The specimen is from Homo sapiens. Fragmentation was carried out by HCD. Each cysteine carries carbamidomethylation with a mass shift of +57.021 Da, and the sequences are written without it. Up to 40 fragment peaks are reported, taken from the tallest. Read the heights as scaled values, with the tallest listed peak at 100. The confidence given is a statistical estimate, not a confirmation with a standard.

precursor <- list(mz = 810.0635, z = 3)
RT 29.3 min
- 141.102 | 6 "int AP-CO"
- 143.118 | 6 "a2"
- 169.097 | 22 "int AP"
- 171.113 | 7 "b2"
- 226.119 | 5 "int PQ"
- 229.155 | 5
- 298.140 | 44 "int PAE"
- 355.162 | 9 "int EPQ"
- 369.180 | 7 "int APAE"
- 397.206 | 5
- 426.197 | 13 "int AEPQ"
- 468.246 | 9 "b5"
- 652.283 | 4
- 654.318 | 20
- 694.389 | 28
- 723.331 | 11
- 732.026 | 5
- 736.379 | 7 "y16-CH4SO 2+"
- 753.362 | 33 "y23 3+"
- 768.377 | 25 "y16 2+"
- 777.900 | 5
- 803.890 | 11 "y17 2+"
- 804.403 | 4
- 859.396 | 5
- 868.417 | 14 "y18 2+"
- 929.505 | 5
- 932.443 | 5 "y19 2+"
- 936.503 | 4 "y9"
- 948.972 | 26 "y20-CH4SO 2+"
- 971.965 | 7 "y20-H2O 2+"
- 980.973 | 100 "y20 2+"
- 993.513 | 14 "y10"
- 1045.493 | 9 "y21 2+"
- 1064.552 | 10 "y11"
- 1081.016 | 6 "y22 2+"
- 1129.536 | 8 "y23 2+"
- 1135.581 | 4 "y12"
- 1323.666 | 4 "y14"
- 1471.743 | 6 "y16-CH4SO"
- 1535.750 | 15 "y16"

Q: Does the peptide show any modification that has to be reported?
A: Yes. To report: oxidation on M23.

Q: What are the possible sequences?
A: VAPAEPQEAPDSTAAGGSASKRM(ox)AL (99%)